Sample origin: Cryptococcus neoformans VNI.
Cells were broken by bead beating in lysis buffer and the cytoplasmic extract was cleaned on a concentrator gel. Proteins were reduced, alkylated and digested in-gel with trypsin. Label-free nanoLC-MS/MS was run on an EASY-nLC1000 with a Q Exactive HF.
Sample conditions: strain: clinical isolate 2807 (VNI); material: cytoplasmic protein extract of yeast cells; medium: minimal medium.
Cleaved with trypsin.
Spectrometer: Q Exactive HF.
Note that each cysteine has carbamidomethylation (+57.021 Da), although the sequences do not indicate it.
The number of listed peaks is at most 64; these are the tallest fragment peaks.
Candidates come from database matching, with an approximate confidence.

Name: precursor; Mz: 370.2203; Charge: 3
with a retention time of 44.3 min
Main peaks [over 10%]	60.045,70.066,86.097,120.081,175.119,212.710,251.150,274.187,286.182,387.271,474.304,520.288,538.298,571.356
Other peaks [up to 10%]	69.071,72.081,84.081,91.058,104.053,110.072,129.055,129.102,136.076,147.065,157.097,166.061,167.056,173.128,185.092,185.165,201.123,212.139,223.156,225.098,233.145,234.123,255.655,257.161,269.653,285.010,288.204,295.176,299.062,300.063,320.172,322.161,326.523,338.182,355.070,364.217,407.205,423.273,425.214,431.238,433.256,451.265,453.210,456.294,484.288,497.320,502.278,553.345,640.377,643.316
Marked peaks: 60.045 immonium S; 70.066 immonium P; 72.081 immonium V; 86.097 immonium L/I; 110.072 immonium H; 157.097 int. SP-28; 173.128 int. SI-28; 175.119 y1; 185.092 int. SP; 201.123 int. SI; 223.156 a2; 225.098 int. HS; 251.150 b2; 257.161 y2-17; 269.653 b5^2+; 274.187 y2; 286.182 y5^2+; 320.172 b3-18; 338.182 b3; 364.217 prec-18^3+; 387.271 y3; 423.273 a4; 425.214 int. HSIS; 433.256 b4-18; 451.265 b4; 456.294 y4-18; 474.304 y4; 520.288 b5-18; 538.298 b5; 553.345 y5-18; 571.356 y5; 640.377 y6-18
Peptide call: LHSISPSLVR
Conf.: 0.99
Modifications: none | Error: -0.9 ppm | Intensity explained: 76% | Bonds covered: 8 of 9 | Taxon: Cryptococcus neoformans | Measured neutral mass: 1107.639 Da | Stretches of unproven order: L1-H2